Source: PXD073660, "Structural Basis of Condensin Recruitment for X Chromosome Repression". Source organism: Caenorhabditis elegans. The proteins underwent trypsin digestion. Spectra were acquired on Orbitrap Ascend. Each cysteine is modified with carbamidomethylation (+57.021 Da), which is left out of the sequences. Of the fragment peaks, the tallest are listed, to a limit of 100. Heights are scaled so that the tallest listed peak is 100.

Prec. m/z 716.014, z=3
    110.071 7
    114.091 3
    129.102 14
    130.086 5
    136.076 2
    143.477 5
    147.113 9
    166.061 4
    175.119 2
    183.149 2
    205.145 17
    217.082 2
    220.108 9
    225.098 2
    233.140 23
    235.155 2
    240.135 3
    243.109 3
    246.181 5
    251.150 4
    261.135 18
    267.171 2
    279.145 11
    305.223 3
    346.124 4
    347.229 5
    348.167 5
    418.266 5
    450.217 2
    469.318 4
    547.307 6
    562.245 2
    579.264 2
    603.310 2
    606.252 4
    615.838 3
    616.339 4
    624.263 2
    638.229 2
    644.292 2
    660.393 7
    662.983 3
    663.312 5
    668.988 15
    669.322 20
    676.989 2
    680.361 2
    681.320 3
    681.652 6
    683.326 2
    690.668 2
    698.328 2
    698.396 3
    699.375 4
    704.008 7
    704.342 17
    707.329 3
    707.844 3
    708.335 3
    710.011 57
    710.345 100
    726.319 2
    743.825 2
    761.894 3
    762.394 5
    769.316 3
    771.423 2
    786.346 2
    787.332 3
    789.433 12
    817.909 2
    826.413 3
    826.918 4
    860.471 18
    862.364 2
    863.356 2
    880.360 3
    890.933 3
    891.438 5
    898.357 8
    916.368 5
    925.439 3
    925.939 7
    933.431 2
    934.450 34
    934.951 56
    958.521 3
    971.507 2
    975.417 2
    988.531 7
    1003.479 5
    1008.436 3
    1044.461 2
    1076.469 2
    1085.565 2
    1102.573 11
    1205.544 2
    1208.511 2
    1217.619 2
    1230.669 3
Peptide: (+42.01)-VHSEEYEKNQAEIEATVK
ID confidence: 0.85
Modifications: acetylation on the N-terminus
Elemental formula: C92H144N24O35
Calculated monoisotopic mass: 2145.0226 Da
Explained intensity: 74%
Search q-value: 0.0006
Protein: Mitotic chromosome and X-chromosome-associated protein mix-1 (mix-1, Q09591)
Species: Caenorhabditis elegans
Residues whose order the peaks leave open: none
Peaks accounted for:
| m/z | ion |
|---|---|
| 710.345 | parent-NH3³⁺ |
| 710.011 | parent-H2O³⁺ |
| 934.951 | y16²⁺ isotope |
| 934.450 | y16²⁺ |
| 669.322 | y17³⁺ isotope |
| 860.471 | y8 |
| 261.135 | b2-H2O |
| 668.988 | y17³⁺ |
| 129.102 | y1-H2O |
| 789.433 | y7 |
| 279.145 | b2 |
| 1102.573 | y10 |
| 147.113 | y1 |
| 898.357 | b7-H2O |
| 110.071 | H immonium |
| 660.393 | y6 |
| 925.939 | y16-NH3²⁺ |
| 988.531 | y9 |
| 547.307 | y5 |
| 418.266 | y4 |
| 130.086 | y1-NH3 |
| 348.167 | b3-H2O |
| 891.438 | y15²⁺ isotope |
| 246.181 | y2 |
| 916.368 | b7 |
| 347.229 | y3 |
| 762.394 | y13²⁺ isotope |
| 251.150 | a2 |
| 826.918 | y14²⁺ isotope |
| 606.252 | b5-H2O |
| 616.339 | y11²⁺ isotope |
| 346.124 | int. SEE |
| 890.933 | y15²⁺ |
| 615.838 | y11²⁺ |
| 761.894 | y13²⁺ |
| 769.316 | b6-H2O |
| 114.091 | a1 |
| 787.332 | b6 |
| 925.439 | y16-H2O²⁺ |
| 826.413 | y14²⁺ |
| 1230.669 | y11 |
| 243.109 | int. NQ |
| 136.076 | Y immonium |
| 624.263 | b5 |
| 217.082 | int. SE |
| 225.098 | int. HS |
| 971.507 | y9-NH3 |
| 1044.461 | b8 |
| 743.825 | b12²⁺ |
| 680.361 | y12²⁺ |
| 771.423 | y7-H2O |